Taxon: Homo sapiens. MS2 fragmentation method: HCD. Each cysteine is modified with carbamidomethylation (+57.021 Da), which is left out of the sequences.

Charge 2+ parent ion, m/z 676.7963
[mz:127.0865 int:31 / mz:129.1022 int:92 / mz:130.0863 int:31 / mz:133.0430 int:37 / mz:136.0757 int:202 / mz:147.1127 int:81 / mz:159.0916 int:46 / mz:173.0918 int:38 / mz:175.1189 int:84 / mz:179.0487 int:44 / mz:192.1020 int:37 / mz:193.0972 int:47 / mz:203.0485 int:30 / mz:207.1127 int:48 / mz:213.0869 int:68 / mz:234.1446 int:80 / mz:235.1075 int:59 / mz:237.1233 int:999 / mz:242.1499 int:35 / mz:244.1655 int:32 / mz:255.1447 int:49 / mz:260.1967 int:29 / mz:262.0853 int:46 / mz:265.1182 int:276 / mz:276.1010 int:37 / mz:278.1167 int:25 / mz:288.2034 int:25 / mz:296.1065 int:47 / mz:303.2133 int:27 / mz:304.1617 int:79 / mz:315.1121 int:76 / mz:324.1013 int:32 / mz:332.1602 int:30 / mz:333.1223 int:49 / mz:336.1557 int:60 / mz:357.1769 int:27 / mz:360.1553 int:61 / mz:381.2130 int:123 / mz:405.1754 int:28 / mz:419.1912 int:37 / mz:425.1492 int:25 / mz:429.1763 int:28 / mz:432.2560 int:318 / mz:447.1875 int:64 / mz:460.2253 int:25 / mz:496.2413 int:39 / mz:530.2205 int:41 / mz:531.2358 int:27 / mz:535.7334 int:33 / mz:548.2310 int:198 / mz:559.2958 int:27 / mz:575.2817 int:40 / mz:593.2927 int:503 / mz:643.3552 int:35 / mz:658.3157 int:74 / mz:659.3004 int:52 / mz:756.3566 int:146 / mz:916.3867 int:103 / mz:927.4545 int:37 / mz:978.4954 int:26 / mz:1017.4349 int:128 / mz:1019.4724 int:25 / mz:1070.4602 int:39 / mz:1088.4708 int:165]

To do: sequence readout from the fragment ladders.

Precursor neutral mass is 1351.578 Da (m/z 676.7963, charge state 2+).

Start at 19.018 (water plus a proton) and follow the y series from the C-terminus:
y1 147.1127: +128.0949 = K
y2 234.1446: +87.0319 = S
y3 381.2130: +147.0684 = F
y4 496.2413: +115.0283 = D
y5 593.2927: +97.0514 = P
y6 756.3566: +163.0639 = Y
y7 916.3867: +160.0301 = C(+57.02)
y8 1017.4349: +101.0482 = T
y9 1088.4708: +71.0359 = A
From the final y ion to the full peptide (MH+): 264.11 = a gap that could be T + Y

With a proton (1.007) as the starting point, the b ladder from the N-terminus reads:
b2 265.1182: +264.1109 = a gap that could be T + Y
b3 336.1557: +71.0375 = A

Combined: (264.1109 Da)ATCYPDFSK. These steps give only the mass of each gap.

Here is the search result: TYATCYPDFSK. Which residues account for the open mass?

Gap 264.1109 -> TY (264.111)
The peptide's calculated mass is 1351.575 Da.

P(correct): 99%
Identified fragments:
129.1022	y1-H2O
130.0863	y1-NH3
133.0430	Imm-C(cam)
136.0757	Imm-Y
147.1127	y1
173.0918	internal AT
207.1127	internal YA-CO
213.0869	internal PD
234.1446	y2
235.1075	internal YA
237.1233	a2
262.0853	internal TC
265.1182	b2
296.1065	internal CY-CO
315.1121	internal ATC-H2O
324.1013	internal CY
333.1223	internal ATC
336.1557	b3
360.1553	internal PDF
381.2130	y3
419.1912	b4-H2O
425.1492	internal TCY
447.1875	internal PDFS
496.2413	y4
535.7334	y9-H2O++
575.2817	y5-H2O
593.2927	y5
756.3566	y6
916.3867	y7
1017.4349	y8
1070.4602	y9-H2O
1088.4708	y9